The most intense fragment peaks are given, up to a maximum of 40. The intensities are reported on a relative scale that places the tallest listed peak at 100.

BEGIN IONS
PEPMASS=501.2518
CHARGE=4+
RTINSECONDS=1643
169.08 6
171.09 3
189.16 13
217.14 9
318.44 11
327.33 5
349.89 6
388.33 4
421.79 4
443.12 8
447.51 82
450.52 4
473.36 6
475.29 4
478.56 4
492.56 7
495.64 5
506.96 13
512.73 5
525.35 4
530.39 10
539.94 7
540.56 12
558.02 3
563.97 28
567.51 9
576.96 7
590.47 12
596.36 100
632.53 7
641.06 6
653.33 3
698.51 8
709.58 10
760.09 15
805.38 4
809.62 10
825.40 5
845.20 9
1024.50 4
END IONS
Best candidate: SEPAVTHQKAQGDQHVNR (0.99)
Monoisotopic mass: 2000.9776 Da
Precursor mass error: +0.2 ppm
Intensity explained: 52%
Cleavages seen: 11 of 17
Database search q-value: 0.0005
Protein: Sorbin and SH3 domain-containing protein 2 isoform X1 (SORBS2, A0ABM5GIG9)
Location: 771-788
Peak labels: {"a2": 189.16, "b2": 217.14, "y3": 388.33, "y12+++": 473.36, "y13+++": 506.96, "y9++": 512.73, "y15+++": 563.97, "y10++": 576.96, "y16+++": 596.36, "y11++": 641.06, "y5": 653.33, "y12++": 709.58, "y13++": 760.09, "y14++": 809.62, "y7": 825.40, "y15++": 845.20, "y9": 1024.50}

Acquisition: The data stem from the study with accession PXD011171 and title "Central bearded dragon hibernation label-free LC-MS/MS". The sample derives from Pogona vitticeps. Proteolysis was carried out with trypsin. The mass spectrometer was Orbitrap Fusion Lumos. Fragment m/z values are accurate only to about 0.5.